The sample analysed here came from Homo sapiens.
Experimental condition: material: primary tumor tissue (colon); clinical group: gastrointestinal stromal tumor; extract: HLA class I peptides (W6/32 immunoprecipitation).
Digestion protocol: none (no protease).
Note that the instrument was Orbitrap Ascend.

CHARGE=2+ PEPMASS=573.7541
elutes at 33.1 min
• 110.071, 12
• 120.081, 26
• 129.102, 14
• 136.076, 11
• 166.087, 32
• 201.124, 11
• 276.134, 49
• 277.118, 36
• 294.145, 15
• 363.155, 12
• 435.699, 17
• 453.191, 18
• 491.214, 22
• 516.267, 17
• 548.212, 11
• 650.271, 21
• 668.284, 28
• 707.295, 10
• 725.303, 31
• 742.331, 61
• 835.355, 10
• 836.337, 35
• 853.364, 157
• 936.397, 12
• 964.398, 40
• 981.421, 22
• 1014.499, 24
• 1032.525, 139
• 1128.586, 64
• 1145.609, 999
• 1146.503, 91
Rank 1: SPMHSQGQQF, 0.99
PTMs: none
Molecular formula: C48H71N15O16S
Monoisotopic mass: 1145.4924 Da
Intensity explained: 33%
Bond coverage: 5 of 9
Taxon: Homo sapiens
Neutral mass: 1145.494 Da
Annotated peaks: 110.071: immonium H, 120.081: immonium F, 166.087: y1, 276.134: y2-H2O, 277.118: y2-NH3, 294.145: y2, 363.155: b7++, 453.191: b4, 491.214: b9++, 650.271: b6-H2O, 668.284: b6, 707.295: b7-H2O, 725.303: b7, 835.355: b8-H2O, 836.337: b8-NH3, 853.364: b8, 964.398: b9-NH3, 981.421: b9, 1146.503: p